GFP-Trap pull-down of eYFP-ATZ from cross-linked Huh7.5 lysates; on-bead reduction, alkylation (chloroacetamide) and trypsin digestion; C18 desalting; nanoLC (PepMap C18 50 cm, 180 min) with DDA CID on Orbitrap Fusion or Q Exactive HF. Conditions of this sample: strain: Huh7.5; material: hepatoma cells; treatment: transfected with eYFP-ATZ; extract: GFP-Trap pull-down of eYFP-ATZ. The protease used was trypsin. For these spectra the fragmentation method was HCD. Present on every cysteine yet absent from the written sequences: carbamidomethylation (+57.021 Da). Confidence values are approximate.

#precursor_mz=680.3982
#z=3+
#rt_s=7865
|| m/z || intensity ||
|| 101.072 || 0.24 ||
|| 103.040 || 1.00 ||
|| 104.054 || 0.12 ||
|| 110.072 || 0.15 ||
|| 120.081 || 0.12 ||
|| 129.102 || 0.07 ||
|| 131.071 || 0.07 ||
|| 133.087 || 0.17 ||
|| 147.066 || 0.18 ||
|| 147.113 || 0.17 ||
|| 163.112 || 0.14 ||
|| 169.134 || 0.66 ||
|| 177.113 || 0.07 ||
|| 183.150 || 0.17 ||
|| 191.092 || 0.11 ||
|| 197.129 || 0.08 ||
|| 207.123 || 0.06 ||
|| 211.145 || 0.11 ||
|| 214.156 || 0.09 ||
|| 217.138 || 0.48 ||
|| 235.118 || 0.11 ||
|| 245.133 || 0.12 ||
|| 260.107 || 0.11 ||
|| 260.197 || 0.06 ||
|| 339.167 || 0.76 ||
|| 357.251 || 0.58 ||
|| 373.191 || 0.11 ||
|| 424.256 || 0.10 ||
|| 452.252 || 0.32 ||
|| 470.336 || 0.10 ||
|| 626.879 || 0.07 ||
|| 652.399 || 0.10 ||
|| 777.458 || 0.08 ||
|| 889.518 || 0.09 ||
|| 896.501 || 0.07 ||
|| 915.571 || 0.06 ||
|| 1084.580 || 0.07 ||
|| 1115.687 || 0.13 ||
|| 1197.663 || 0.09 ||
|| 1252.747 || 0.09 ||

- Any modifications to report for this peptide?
  The answer is no.

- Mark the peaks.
  y1 at 147.113, y2 at 260.197, y3 at 357.251, y4 at 470.336, y8 at 915.571, y10 at 1115.687, y11 at 1252.747, y11(2+) at 626.879, y14(2+) at 777.458, b2 at 245.133, b3 at 373.191, y1-18 at 129.102, y16-17(2+) at 889.518, a2 at 217.138, Imm-Q at 101.072, Imm-M at 104.054, Imm-H at 110.072, Imm-F at 120.081

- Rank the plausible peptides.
  LMQITSLHSLNAFLLPIK
Posterior probability: 99%

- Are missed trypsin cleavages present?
  Missed cleavages: none.

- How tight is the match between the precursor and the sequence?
  We calculate m/z 680.3956, so the error is +3.9 ppm.

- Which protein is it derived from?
  GMP synthase [glutamine-hydrolyzing] (GMPS, P49915), residues 498 to 515.